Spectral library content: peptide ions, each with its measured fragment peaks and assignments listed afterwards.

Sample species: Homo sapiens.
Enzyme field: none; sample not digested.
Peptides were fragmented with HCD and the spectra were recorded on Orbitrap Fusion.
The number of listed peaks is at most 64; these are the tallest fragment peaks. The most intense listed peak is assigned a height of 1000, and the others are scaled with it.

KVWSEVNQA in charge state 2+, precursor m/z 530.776
84.0447 = 478 <E-H2O immonium>
84.0811 = 752 <K-NH3 immonium>
86.0968 = 113
87.0556 = 322 <N immonium>
90.0553 = 161 <y1>
101.0714 = 336 <Q immonium>
102.0554 = 138 <E immonium>
118.0868 = 80
129.1029 = 675
130.0658 = 136
132.0773 = 139
159.0926 = 190 <W immonium>
183.1504 = 157
200.1043 = 395 <y2-H2O>
201.0883 = 324 <y2-NH3>
210.1613 = 72 <b2-H2O>
214.1200 = 95
217.0832 = 133
218.1149 = 262 <y2>
226.0839 = 113
228.1721 = 185 <b2>
243.1105 = 236
256.0944 = 102
270.1622 = 92
286.1568 = 73
297.1218 = 273
315.1321 = 177 <y3-NH3>
332.1589 = 304 <y3>
385.1536 = 129 <int WSE-H2O>
397.1740 = 84
403.1644 = 94 <int WSE>
414.2025 = 79 <y4-NH3>
414.2536 = 356 <b3>
422.7269 = 153
431.2383 = 229
431.6868 = 146
472.7427 = 82
473.2430 = 99
478.2431 = 122
486.7559 = 1000
501.2870 = 81 <b4>
502.2333 = 85 <int VWSE>
503.2367 = 88
514.2560 = 242
522.2792 = 334
522.7687 = 891
603.3384 = 74
613.3221 = 106
630.3297 = 349 <b5>
631.3329 = 600
647.3036 = 73 <y6>
648.3074 = 84
702.4061 = 127
712.3903 = 139
716.3617 = 86
729.3992 = 361 <b6>
730.4019 = 901
827.4184 = 112
834.3882 = 94
843.4436 = 136 <b7>
844.4447 = 542
845.4118 = 320
944.4761 = 106
972.5038 = 83
Confidence in the match: 0.99

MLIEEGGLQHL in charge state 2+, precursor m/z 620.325
86.0963 = 489 <L/I immonium>
102.0548 = 36 <E immonium>
104.0528 = 171 <M immonium>
110.0712 = 234 <H immonium>
120.0807 = 110
129.1022 = 168
132.1020 = 37 <y1>
136.0757 = 110
143.1178 = 46
172.1155 = 299
173.1286 = 110
173.4786 = 75
199.1808 = 84 <int LI-CO>
201.1236 = 76
215.1394 = 116 <int IE-CO>
217.1371 = 1000 <a2>
221.1038 = 39
223.1555 = 37
227.1757 = 51 <int LI>
233.1499 = 38
243.1343 = 147 <int IE>
245.1321 = 625 <b2>
249.0984 = 109
251.1505 = 73 <y2-H2O>
269.1612 = 363 <y2>
355.1251 = 50
358.2161 = 125 <b3>
379.2086 = 62 <y3-H2O>
380.1930 = 96 <y3-NH3>
397.2207 = 47 <y3>
481.2915 = 56
487.2595 = 72 <b4>
498.2625 = 181 <y9 2+>
512.2928 = 37
554.7775 = 66 <b10 2+>
567.3248 = 73 <y5>
581.2103 = 38
584.8062 = 55
587.2279 = 40
595.4479 = 42
611.2515 = 72
611.3141 = 41 <precursor-H2O 2+>
611.8159 = 51 <precursor-NH3 2+>
616.3026 = 87 <b5>
618.2489 = 46
624.3470 = 378 <y6>
624.4020 = 40
643.3052 = 35
651.3601 = 37
656.0090 = 49
681.7021 = 41
711.1003 = 36
733.3243 = 42
735.3804 = 89 <y7-H2O>
751.3387 = 58
753.3893 = 380 <y7>
791.4316 = 35
830.8831 = 95
836.9030 = 69
864.4207 = 198 <y8-H2O>
882.4318 = 560 <y8>
977.5114 = 39 <y9-H2O>
995.5157 = 614 <y9>
1108.6001 = 89 <y10>
Confidence in the match: 0.99

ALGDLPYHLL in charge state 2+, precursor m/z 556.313
84.0443 = 92
84.0807 = 245
86.0964 = 1000 <L/I immonium>
101.0708 = 57
110.0713 = 297 <H immonium>
118.0863 = 70
120.0808 = 194
129.1022 = 231
132.1018 = 78 <y1>
136.0757 = 186 <Y immonium>
138.0551 = 51
157.1337 = 694 <a2>
166.0534 = 80
173.1286 = 197
173.4863 = 47
185.1287 = 328 <b2>
187.1444 = 40
201.1237 = 107 <int DL-CO>
219.0803 = 41
223.1556 = 60 <int HL-CO>
229.1185 = 41 <int DL>
233.1293 = 85 <int PY-CO>
242.1504 = 78 <b3>
251.1505 = 85 <int HL>
261.1249 = 65 <int PY>
286.1405 = 81 <int LGD>
332.1645 = 43
357.1775 = 114 <b4>
371.0478 = 63
382.2457 = 116 <y3>
398.1832 = 121 <int PYH>
426.1703 = 166
442.2106 = 56
442.2681 = 38 <a5>
470.2615 = 146 <b5>
497.7316 = 38
511.2671 = 77 <int LPYH>
517.8867 = 34
539.2545 = 73
542.1570 = 33
542.3833 = 33
542.7570 = 36
547.3088 = 55 <precursor-H2O 2+>
552.9484 = 34
553.1323 = 33
559.6752 = 33
559.9855 = 35
561.6456 = 40
565.6526 = 38
574.2906 = 70
591.4437 = 40
624.3522 = 44
642.3620 = 384 <y5>
655.3214 = 46
683.3150 = 86
687.3746 = 112
753.3146 = 61
755.4453 = 163 <y6>
768.4011 = 34
796.4017 = 71
866.3954 = 47
870.4736 = 68 <y7>
927.4946 = 562 <y8>
994.4567 = 53
Confidence in the match: 0.99